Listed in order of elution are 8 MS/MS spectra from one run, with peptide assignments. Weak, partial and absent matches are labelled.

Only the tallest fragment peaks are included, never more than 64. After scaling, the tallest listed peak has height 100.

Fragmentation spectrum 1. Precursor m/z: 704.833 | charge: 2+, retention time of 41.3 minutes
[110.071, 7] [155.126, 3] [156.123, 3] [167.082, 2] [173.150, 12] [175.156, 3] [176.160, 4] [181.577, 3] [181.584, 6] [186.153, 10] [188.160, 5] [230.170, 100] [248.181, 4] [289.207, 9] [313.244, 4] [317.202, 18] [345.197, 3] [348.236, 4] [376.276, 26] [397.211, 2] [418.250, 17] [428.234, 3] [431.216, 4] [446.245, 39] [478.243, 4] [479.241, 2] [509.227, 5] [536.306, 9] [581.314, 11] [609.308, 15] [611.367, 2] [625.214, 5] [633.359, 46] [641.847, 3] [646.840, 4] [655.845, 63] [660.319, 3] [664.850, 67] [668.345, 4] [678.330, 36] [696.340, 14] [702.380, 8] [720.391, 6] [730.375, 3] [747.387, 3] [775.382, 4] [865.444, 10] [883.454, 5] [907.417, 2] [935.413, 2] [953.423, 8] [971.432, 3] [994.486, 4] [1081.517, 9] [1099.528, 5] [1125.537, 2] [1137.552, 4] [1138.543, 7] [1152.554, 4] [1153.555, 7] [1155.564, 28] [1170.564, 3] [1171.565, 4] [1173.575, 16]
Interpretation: [TMT6plex]-SEYS[Phospho]PC[Carbamidomethyl]K[TMT6plex] (confident, 99%)
Modifications: a TMT 6/10/11-plex tag on the N-terminus, phosphorylation on S4, carbamidomethylation on C6 and a TMT 6/10/11-plex tag on K7
Cleavages seen: 6 of 6
Peak assignments:
- tag ion, 230.17
- a1, 289.21
- b1, 317.20
- y1, 376.28
- a2, 418.25
- b2-H2O, 428.23
- b2, 446.25
- y2, 536.31
- a3, 581.31
- b3, 609.31
- y3, 633.36
- prec-H3PO4 2+, 655.85
- b4-H3PO4, 678.33
- y4-H3PO4, 702.38
- b5-H3PO4, 775.38
- y5-H3PO4, 865.44
- b6-H3PO4, 935.41
- y6-H3PO4, 994.49

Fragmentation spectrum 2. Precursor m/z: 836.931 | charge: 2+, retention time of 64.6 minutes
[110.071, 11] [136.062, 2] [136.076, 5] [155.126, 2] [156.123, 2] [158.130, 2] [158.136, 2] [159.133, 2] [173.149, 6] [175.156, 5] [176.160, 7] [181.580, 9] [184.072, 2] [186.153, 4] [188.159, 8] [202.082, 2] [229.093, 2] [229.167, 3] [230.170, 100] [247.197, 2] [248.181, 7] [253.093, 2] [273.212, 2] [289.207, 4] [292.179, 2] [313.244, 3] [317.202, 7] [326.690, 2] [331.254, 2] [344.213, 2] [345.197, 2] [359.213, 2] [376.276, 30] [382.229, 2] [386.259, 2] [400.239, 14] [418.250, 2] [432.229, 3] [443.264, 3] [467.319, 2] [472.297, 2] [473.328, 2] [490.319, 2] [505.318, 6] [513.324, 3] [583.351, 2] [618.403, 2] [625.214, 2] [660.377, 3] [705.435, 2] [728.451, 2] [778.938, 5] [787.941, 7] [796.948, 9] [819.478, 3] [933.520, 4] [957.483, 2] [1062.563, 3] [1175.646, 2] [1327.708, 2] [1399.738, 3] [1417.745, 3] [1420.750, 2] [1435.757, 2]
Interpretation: [TMT6plex]-ST[Phospho]LENNSLEK[TMT6plex] (probable, 95%)
Modifications: a TMT 6/10/11-plex tag on the N-terminus, phosphorylation on T2 and a TMT 6/10/11-plex tag on K10
Cleavages seen: 9 of 9
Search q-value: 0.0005
Peak assignments:
- tag ion, 230.17
- a1, 289.21
- b1, 317.20
- y1, 376.28
- b2-H3PO4, 400.24
- y2, 505.32
- b3-H3PO4, 513.32
- y3, 618.40
- y4, 705.44
- prec-H3PO4 2+, 787.94
- y5, 819.48
- y6, 933.52
- b7-H3PO4, 957.48
- y7, 1062.56
- y8, 1175.65

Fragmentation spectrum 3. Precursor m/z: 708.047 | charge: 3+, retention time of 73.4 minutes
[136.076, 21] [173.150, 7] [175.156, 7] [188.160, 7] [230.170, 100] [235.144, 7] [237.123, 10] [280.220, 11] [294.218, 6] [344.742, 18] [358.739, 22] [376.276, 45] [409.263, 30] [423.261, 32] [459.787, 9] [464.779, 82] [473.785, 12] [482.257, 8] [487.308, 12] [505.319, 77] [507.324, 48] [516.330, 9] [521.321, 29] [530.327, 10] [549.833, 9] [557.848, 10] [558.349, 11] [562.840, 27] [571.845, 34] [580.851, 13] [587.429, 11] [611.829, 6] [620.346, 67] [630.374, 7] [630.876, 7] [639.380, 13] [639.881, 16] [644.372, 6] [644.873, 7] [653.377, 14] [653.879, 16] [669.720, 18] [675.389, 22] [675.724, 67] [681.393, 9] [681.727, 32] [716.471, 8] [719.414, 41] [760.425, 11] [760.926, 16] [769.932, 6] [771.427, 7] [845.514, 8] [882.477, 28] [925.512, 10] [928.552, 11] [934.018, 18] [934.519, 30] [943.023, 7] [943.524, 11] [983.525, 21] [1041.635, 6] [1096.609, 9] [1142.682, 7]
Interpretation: [TMT6plex]-K[TMT6plex]EET[Phospho]LTYVDEK[TMT6plex] (confident, 99%)
Modifications: a TMT 6/10/11-plex tag on the N-terminus, a TMT 6/10/11-plex tag on K1, phosphorylation on T4 and a TMT 6/10/11-plex tag on K11
Cleavages seen: 10 of 10
Peak assignments:
- Y immonium, 136.08
- tag ion, 230.17
- b1 2+, 294.22
- b2 2+, 358.74
- y1, 376.28
- b3 2+, 423.26
- b4-H3PO4 2+, 464.78
- y2-H2O, 487.31
- y2, 505.32
- b5-H3PO4 2+, 521.32
- b6-H3PO4 2+, 571.85
- b1, 587.43
- b6-H2O 2+, 611.83
- y3, 620.35
- b7-H3PO4 2+, 653.38
- b7-H3PO4 2+ 13C, 653.88
- prec-H3PO4 3+, 675.39
- b2, 716.47
- y4, 719.41
- b9-H3PO4 2+, 760.43
- b9-H3PO4 2+ 13C, 760.93
- b3, 845.51
- y5, 882.48
- b4-H3PO4, 928.55
- y6, 983.53
- b5-H3PO4, 1041.64
- y7, 1096.61
- b6-H3PO4, 1142.68

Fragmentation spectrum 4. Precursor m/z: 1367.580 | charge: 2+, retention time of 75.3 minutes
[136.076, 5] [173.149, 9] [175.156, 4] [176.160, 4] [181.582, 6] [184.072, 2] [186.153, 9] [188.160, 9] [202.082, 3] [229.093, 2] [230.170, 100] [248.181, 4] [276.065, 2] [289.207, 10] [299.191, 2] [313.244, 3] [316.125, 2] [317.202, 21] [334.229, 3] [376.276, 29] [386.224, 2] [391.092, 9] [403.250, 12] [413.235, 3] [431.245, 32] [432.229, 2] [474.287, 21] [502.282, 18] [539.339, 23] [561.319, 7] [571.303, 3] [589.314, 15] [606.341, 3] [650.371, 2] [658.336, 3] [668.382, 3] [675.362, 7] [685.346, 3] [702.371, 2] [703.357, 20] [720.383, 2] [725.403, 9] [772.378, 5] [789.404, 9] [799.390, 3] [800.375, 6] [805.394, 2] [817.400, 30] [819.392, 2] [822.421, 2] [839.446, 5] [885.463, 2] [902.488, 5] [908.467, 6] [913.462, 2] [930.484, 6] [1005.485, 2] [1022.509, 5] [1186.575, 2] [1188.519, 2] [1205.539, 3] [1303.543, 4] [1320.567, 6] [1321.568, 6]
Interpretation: [TMT6plex]-SNASNNIC[Carbamidomethyl]DDMYNS[Phospho]NGEYK[TMT6plex] (confident, 98%)
Modifications: a TMT 6/10/11-plex tag on the N-terminus, carbamidomethylation on C8, phosphorylation on S14 and a TMT 6/10/11-plex tag on K19
Cleavages seen: 14 of 18
Peak assignments:
- Y immonium, 136.08
- int SN-H2O, 184.07
- int SN, 202.08
- int NN, 229.09
- tag ion, 230.17
- int C[Carbamidomethyl]D, 276.07
- a1, 289.21
- int SNN, 316.13
- b1, 317.20
- y1, 376.28
- int C[Carbamidomethyl]DD, 391.09
- a2, 403.25
- b2-H2O, 413.24
- b2, 431.25
- a3, 474.29
- b3, 502.28
- y2, 539.34
- a4, 561.32
- b4-H2O, 571.30
- b4, 589.31
- y3-H2O, 650.37
- y3, 668.38
- a5, 675.36
- b5-H2O, 685.35
- b5, 703.36
- y4, 725.40
- a6, 789.40
- b6-H2O, 799.39
- b6-NH3, 800.38
- b6, 817.40
- y5-NH3, 822.42
- y5, 839.45
- a7, 902.49
- y6-H3PO4, 908.47
- b7-NH3, 913.46
- b7, 930.48
- y7-H3PO4, 1022.51
- b9-NH3, 1188.52
- b9, 1205.54
- b10-NH3, 1303.54
- b10, 1320.57
- b10 13C, 1321.57

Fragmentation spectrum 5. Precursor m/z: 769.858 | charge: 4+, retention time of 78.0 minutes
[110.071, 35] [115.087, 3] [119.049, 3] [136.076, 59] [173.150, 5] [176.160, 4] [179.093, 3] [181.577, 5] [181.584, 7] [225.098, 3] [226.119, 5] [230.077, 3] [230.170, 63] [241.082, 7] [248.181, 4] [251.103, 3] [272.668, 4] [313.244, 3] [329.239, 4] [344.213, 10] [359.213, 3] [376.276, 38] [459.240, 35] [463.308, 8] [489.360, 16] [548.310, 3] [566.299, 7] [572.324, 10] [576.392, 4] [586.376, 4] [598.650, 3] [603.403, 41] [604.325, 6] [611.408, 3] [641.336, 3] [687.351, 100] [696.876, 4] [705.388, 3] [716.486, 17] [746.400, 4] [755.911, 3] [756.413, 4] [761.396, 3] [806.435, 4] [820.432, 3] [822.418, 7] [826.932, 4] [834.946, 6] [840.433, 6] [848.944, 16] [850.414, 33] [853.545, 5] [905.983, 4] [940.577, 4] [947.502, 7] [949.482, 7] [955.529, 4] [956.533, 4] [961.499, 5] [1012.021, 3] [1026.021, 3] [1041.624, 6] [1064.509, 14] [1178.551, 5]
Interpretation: [TMT6plex]-NDIDYVDNYM[Oxidation]DS[Phospho]HQTSHINLK[TMT6plex] (likely, 80%); or [TMT6plex]-NDIDYVDNY[Phospho]M[Oxidation]DSHQTSHINLK[TMT6plex] (unlikely, 15%)
Too few site-determining ions to place the modification firmly.
Peak assignments for the leading candidate:
- H immonium, 110.07
- Y immonium, 136.08
- int SH, 225.10
- int DN, 230.08
- tag ion, 230.17
- b1, 344.21
- y1, 376.28
- b2, 459.24
- y2, 489.36
- b3, 572.32
- y3-NH3, 586.38
- y3, 603.40
- b4, 687.35
- y4, 716.49
- a5, 822.42
- b5, 850.41
- y5, 853.55
- y6, 940.58
- b6, 949.48
- y7, 1041.62
- b7, 1064.51
- b8, 1178.55

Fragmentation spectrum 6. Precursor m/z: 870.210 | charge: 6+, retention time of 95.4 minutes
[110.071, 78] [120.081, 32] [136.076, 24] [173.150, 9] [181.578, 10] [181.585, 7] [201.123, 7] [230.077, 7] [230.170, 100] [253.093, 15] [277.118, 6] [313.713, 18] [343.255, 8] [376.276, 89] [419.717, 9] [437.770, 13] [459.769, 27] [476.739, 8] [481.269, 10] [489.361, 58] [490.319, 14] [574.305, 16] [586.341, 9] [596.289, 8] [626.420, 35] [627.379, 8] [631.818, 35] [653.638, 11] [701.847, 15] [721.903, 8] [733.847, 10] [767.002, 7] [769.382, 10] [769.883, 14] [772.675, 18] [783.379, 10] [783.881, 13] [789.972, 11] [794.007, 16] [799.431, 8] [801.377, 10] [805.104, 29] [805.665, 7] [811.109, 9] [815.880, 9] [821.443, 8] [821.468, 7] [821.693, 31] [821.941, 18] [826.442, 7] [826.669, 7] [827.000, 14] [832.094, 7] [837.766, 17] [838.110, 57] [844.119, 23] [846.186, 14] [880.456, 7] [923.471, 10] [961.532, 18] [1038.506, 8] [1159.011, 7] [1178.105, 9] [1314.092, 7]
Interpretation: [TMT6plex]-SK[TMT6plex]EDNDDM[Oxidation]GY[Phospho]HTGDENDIFEDC[Carbamidomethyl]NDSNSDRPIDGYDHLK[TMT6plex] (possible, 50%); or [TMT6plex]-SK[TMT6plex]EDNDDM[Oxidation]GYHT[Phospho]GDENDIFEDC[Carbamidomethyl]NDSNSDRPIDGYDHLK[TMT6plex] (unlikely, 35%); or something else (unlikely, 15%)
Too few site-determining ions to place the modification firmly.
Peak assignments for the leading candidate:
- H immonium, 110.07
- F immonium, 120.08
- Y immonium, 136.08
- int DN, 230.08
- tag ion, 230.17
- int DH, 253.09
- int FE, 277.12
- y3 2+, 313.71
- y1, 376.28
- b4 2+, 459.77
- y6 2+, 481.27
- y2, 489.36
- b6 2+, 574.31
- y3, 626.42
- b7 2+, 631.82
- y10 2+, 721.90
- b9 2+, 733.85
- b17 3+, 826.67
- b17 3+ 13C, 827.00
- y14 2+, 923.47
- y6, 961.53

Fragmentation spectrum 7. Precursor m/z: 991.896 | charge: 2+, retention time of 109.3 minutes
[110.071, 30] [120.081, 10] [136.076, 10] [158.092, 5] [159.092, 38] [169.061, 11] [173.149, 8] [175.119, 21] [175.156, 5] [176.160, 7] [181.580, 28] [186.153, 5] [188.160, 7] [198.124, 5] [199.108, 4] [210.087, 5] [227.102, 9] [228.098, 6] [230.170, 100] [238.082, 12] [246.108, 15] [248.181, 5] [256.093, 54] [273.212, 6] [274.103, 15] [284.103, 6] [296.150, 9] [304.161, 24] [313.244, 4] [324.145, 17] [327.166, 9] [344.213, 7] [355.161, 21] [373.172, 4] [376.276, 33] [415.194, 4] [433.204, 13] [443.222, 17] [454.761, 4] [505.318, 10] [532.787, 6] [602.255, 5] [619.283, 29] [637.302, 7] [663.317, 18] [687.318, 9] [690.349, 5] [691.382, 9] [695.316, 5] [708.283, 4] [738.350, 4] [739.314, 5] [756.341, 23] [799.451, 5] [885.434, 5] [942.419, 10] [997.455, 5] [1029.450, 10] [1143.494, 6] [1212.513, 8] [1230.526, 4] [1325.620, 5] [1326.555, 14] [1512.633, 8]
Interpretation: [Acetyl]-SGSVWNS[Phospho]NSWHWEER (confident, 99%)
Modifications: acetylation on the N-terminus and phosphorylation on S7
Cleavages seen: 10 of 14
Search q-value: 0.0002
Peak assignments:
- H immonium, 110.07
- y1-NH3, 158.09
- W immonium, 159.09
- b2-H2O, 169.06
- y1, 175.12
- a3, 246.11
- b3-H2O, 256.09
- b3, 274.10
- int WH-CO, 296.15
- y2, 304.16
- int WH, 324.15
- b4-H2O, 355.16
- b4, 373.17
- y3-H2O, 415.19
- y3, 433.20
- y4-NH3, 602.26
- y4, 619.28
- y5-NH3, 739.31
- y5, 756.34
- y6, 942.42
- y7, 1029.45
- y8, 1143.49
- y9-H3PO4, 1212.51
- y10-H3PO4, 1326.56
- y11-H3PO4, 1512.63

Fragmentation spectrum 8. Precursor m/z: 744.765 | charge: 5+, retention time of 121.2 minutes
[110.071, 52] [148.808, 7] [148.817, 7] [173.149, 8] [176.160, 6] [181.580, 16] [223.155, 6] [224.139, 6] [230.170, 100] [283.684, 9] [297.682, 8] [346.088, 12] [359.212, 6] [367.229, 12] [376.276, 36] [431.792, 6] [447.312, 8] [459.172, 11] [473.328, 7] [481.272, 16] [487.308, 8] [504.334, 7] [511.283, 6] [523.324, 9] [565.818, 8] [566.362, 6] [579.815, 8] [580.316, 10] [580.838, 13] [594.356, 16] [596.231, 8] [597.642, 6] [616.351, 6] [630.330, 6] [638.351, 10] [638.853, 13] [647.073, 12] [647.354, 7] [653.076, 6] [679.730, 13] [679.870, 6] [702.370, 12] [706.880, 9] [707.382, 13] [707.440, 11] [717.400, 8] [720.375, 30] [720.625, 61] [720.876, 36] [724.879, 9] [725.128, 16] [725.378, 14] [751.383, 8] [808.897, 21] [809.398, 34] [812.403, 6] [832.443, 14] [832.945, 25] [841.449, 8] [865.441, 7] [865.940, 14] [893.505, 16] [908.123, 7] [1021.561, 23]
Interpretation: [TMT6plex]-HNIIGEQHLDDDLLSS[Phospho]IHDDNS[Phospho]EK[TMT6plex]K[TMT6plex] (possible, 60%); or [TMT6plex]-HNIIGEQHLDDDLLS[Phospho]SIHDDNS[Phospho]EK[TMT6plex]K[TMT6plex] (possible, 40%)
Too few site-determining ions to place the modification firmly.
Peak assignments for the leading candidate:
- H immonium, 110.07
- tag ion, 230.17
- b3 2+, 297.68
- int DDD, 346.09
- b1, 367.23
- y1, 376.28
- y3 2+, 431.79
- int LDDD, 459.17
- b2, 481.27
- b7 2+, 511.28
- y5-H3PO4 2+, 523.32
- a3, 566.36
- b8 2+, 579.82
- b8 2+ 13C, 580.32
- y6-H3PO4 2+, 580.84
- b3, 594.36
- y7-H3PO4 2+, 638.35
- y7-H3PO4 2+ 13C, 638.85
- y8-H3PO4 2+, 706.88
- y8-H3PO4 2+ 13C, 707.38
- b4, 707.44
- b11 2+, 751.38
- b12 2+, 808.90
- b12 2+ 13C, 809.40
- y9 2+, 812.40
- b13 2+, 865.44
- b13 2+ 13C, 865.94
- b6, 893.51
- b7, 1021.56

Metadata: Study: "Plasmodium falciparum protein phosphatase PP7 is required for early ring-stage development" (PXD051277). The sample comes from Plasmodium falciparum 3D7. The study examines the role of the calcium-dependent phosphatase PP7 in asexual blood-stage Plasmodium falciparum using a rapamycin-inducible DiCre gene disruption line. Schizonts from vehicle (DMSO) and rapamycin-treated PP7-HA:loxP parasites (five replicates each) were pooled into one TMT10plex set for phosphoproteomics, so each run mixes both conditions. Saponin-lysed schizont pellets, urea lysis, LysC/trypsin digestion, TMT10plex labelling and pooling, SMOAC (TiO2 then Fe-NTA) phosphopeptide enrichment, basic reversed-phase fractionation; Orbitrap Eclipse with HCD MS2 or SPS-MS3 acquisition. The sample: strain: 3D7 DiCre PP7-HA:loxP; material: schizonts (saponin-lysed parasite pellet); medium: RPMI 1640 with Albumax II in human erythrocytes; extract: SMOAC phosphopeptide enrichment, basic reversed-phase fractionation; tmt channels: vehicle (DMSO) vs rapamycin-induced PP7 disruption, 5 each; fraction: fraction 4. The protein sample was treated with trypsin for digestion. The instrument was Orbitrap Eclipse, and the fragmentation method was HCD.